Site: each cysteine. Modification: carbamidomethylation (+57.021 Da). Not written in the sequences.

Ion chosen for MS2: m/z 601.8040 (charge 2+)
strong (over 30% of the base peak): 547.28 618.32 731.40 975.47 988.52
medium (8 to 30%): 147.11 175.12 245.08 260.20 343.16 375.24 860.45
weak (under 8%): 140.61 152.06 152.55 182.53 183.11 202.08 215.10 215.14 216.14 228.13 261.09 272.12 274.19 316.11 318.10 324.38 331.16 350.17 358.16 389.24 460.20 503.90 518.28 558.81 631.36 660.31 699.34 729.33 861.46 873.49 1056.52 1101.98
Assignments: y1 = 175.12; y2 = 274.19; y3 = 375.24; y5 = 547.28; y6 = 618.32; y7 = 731.40; y8 = 860.45; y9 = 975.47; b3 = 228.13; b4 = 343.16; y10-H2O = 1056.52; int. VD = 215.10; int. DE = 245.08; int. GVD = 272.12; int. DEL = 358.16
Peptide: AGVDELAGDTVR [near certain, 99%]
PTMs: none
Chemical formula: C49H83N15O20
Explained intensity: 67%
Bonds covered: 8 of 11
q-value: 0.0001
Protein match: Protein kinase domain-containing protein (CELE_T05A7.6, Q22203)
Observed mass: 1201.593 Da
Order taken from the database: A1-V3, G8-D9

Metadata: Biological source: Caenorhabditis elegans. Experimental condition: material: whole worm lysate, RNA bait pulldown; time: gravid adult; medium: NGM plates with E. coli HB101. Peptides were generated by digestion with trypsin. Tandem mass spectra were obtained on Q Exactive. Processing: isotope clusters collapsed and converted to charge 1; other peaks left as measured.